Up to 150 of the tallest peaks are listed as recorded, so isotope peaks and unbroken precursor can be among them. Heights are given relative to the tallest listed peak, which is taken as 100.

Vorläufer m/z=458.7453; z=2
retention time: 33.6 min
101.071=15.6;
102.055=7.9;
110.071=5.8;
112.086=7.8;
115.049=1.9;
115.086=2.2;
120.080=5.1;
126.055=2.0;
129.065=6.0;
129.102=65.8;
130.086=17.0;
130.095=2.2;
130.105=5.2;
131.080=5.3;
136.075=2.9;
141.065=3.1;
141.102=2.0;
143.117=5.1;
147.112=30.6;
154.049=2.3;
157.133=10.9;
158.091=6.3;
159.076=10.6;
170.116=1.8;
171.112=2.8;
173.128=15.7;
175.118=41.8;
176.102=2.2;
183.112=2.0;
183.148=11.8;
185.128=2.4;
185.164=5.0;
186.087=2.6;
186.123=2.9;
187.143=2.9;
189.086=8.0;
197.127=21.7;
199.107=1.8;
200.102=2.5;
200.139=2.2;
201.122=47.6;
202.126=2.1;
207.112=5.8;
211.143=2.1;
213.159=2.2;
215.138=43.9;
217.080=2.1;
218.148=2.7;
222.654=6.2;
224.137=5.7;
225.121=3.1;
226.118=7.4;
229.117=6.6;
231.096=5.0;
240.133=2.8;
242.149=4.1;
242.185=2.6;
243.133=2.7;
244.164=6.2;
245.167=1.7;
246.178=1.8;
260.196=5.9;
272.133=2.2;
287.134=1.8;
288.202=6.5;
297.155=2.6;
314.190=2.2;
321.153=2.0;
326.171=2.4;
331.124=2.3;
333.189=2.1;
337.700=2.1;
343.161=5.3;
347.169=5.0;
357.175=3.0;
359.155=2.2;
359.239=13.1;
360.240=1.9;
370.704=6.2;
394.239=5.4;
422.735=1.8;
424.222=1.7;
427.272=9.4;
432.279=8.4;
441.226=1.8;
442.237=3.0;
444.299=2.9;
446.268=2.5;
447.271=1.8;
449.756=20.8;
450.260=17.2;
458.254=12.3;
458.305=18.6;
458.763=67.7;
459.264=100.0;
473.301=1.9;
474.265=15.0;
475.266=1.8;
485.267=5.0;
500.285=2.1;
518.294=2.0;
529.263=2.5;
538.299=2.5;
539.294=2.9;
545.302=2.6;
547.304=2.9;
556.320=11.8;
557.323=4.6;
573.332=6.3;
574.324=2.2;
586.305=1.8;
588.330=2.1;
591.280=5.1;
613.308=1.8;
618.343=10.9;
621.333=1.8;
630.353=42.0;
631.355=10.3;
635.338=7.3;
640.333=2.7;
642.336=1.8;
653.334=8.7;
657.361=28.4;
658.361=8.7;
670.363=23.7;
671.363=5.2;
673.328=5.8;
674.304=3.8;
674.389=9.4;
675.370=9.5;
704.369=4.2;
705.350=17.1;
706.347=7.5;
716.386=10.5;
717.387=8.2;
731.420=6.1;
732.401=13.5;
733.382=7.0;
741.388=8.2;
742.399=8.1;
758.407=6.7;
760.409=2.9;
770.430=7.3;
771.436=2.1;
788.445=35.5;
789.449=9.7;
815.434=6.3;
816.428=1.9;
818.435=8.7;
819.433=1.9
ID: TGQGVDALR
Conf.: almost certain
Calculated monoisotopic mass: 915.4774 Da
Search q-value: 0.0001
Neutral mass: 915.476 Da
Fragment annotation: 101.07 immonium Q, 112.09 immonium R-17, 131.08 a2, 141.07 b2-18, 158.09 y1-17, 159.08 b2, 175.12 y1, 287.13 b3, 288.20 y2, 359.24 y3, 360.24 y3 13C, 370.70 y7-18^2, 474.27 y4, 475.27 y4 13C, 573.33 y5, 630.35 y6, 631.36 y6 13C, 741.39 y7-17, 758.41 y7, 815.43 y8

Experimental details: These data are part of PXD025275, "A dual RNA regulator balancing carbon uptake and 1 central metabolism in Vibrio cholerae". The material is from Vibrio cholerae O1 biovar El Tor str. N16961. Digestion: trypsin. Acquisition: HCD on Q Exactive Plus.